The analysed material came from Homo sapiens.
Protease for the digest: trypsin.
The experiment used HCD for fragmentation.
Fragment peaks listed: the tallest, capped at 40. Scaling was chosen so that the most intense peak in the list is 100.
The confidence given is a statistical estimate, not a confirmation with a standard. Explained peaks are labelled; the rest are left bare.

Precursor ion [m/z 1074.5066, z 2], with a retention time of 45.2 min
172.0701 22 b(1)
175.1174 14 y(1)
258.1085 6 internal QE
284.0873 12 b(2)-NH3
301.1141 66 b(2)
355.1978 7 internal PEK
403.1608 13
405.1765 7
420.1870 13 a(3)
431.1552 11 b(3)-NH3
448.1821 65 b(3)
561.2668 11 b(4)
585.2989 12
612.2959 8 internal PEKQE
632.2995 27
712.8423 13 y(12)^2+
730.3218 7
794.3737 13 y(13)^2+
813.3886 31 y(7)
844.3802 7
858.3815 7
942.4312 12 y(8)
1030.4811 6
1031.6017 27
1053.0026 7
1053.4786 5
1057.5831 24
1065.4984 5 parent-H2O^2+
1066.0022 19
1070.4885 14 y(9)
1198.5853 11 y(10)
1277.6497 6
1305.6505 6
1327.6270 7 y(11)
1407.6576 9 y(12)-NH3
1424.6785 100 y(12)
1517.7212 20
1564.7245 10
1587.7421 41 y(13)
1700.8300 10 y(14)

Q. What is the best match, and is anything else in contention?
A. [+43.0058]-QEFIYPEKQEPYSAGYR (confidence 0.99)

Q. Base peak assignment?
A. Identity of m/z 1424.6785: y(12) - the last 12 residues (PEKQEPYSAGYR), charge 1+.

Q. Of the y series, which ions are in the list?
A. y1, y7, y8, y9, y10, y11, y12, y13 and y14.

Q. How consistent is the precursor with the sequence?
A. Calculated m/z 1074.5053 implies an error of +1.2 ppm.